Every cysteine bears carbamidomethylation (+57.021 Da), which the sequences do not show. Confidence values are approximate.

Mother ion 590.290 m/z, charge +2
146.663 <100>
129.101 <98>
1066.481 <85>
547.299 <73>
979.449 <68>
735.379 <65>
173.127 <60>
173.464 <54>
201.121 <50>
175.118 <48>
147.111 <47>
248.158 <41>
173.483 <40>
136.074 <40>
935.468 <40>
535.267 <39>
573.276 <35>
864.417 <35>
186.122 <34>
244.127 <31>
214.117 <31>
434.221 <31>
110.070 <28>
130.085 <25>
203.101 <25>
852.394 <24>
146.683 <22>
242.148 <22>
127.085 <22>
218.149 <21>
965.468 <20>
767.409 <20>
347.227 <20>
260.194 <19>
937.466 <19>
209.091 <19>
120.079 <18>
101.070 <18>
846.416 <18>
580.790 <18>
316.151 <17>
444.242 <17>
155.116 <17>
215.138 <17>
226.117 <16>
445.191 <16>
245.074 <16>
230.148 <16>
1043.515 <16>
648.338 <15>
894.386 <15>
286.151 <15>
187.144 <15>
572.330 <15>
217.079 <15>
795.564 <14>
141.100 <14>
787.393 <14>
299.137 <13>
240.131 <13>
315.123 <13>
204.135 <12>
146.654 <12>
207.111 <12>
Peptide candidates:
1) LSDESLTSEAK (confidence 0.99)
Chemical formula: C48H82N12O22 | Theoretical neutral mass: 1178.5667 Da | Matched intensity: 37% | Cleavages seen: 9 of 10 | Neutral mass: 1178.565 Da
Fragment annotation:
129.10  y1-18
1066.48  y10
979.45  y9
735.38  y7
173.13  a2
201.12  b2
147.11  y1
535.27  y5
864.42  y8
434.22  y4
130.09  y1-17
218.15  y2
846.42  y8-18
316.15  b3
445.19  b4
648.34  y6

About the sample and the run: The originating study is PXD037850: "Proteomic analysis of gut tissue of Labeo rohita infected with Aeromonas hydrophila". The sample material stems from Labeo rohita. Recorded for this sample: material: intestine tissue; treatment: vehicle (PBS injection); time: 48 hours post infection. The digestion used trypsin. The fragmentation method was HCD, and the measurements were made on Orbitrap Fusion.